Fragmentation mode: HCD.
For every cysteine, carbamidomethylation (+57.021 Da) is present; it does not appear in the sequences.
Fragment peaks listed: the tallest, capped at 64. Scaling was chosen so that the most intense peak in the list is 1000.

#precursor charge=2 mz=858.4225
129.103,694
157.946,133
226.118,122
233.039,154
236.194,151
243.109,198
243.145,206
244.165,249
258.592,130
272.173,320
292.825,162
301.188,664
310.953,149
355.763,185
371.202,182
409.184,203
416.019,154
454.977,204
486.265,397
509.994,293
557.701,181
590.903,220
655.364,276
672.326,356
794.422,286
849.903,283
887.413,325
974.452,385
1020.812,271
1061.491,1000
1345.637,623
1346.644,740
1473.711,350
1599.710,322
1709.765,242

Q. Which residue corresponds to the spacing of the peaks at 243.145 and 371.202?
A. Observed 128.057, residue mass 128.059, matched to glutamine (Q).

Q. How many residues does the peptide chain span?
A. It has 19 residues.

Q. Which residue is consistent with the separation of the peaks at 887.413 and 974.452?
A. Measured gap 87.039 versus residue mass 87.032: a match to serine (S).

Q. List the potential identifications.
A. KNQGGGLSSSGAGEGQGPK (prob. 0.99)

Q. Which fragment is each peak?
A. 129.103 y1-H2O, 226.118 b2-NH3, 243.109 int. NQ, 243.145 b2, 244.165 y2, 301.188 y3, 371.202 b3, 486.265 y5, 655.364 b7, 672.326 y7, 849.903 parent-NH3²⁺, 887.413 y10, 974.452 y11, 1061.491 y12, 1345.637 y16, 1346.644 y16 isotope, 1473.711 y17

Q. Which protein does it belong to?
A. Bifunctional glutamate/proline--tRNA ligase (EPRS1, P07814), residues 991 to 1009.

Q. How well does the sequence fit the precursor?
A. Against the calculated m/z of 858.4190, the error is +4.1 ppm.

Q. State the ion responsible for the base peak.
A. The peak at m/z 1061.491 belongs to y12, i.e. the last 12 residues (SSSGAGEGQGPK), charge 1+.

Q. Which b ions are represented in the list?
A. b2, b3 and b7.